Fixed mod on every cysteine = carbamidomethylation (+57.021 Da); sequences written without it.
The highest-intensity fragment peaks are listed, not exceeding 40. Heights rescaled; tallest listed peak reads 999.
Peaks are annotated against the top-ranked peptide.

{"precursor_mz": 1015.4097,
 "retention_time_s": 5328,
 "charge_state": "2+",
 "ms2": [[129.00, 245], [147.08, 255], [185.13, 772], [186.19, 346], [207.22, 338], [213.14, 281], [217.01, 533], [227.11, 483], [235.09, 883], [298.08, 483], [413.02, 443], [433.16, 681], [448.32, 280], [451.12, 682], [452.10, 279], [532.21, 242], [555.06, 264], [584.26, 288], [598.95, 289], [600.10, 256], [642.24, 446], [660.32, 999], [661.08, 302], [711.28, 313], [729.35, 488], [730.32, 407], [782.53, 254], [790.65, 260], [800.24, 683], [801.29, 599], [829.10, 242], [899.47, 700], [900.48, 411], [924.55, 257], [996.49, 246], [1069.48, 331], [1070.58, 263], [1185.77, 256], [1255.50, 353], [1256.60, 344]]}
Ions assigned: y1-H2O 129.00, y1 147.08, a2 207.22, b2-H2O 217.01, b2 235.09, b4-H2O 433.16, y4 448.32, b4 451.12, b4 iso1 452.10, y11 2+ 584.26, y12 2+ or y6-H2O 642.24, y6 660.32, y7-H3PO4 729.35, y15 2+ 790.65, y8-H3PO4 800.24, y9-H3PO4 899.47, y9-H3PO4 iso1 900.48, y11-H3PO4 1069.48, y11-H3PO4 iso1 1070.58, y13-H3PO4 1255.50, y13-H3PO4 iso1 1256.60
Suggested sequence: M(ox)STDPEADGIVAS(ph)PDDEGK - secure, 99%
Modifications: oxidation on M1 and phosphorylation on S13; Calculated monoisotopic mass: 2028.7871 Da; Precursor error: +8.7 ppm; Bonds covered: 6 of 18; Organism: Saccharomyces cerevisiae

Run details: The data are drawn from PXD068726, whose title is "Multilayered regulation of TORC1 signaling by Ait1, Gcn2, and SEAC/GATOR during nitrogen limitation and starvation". The sample under study is from Saccharomyces cerevisiae. Proteolysis was carried out with trypsin. The instrument in this experiment was Orbitrap Fusion Lumos. Low-resolution MS/MS; allow 0.5 m/z on fragment masses.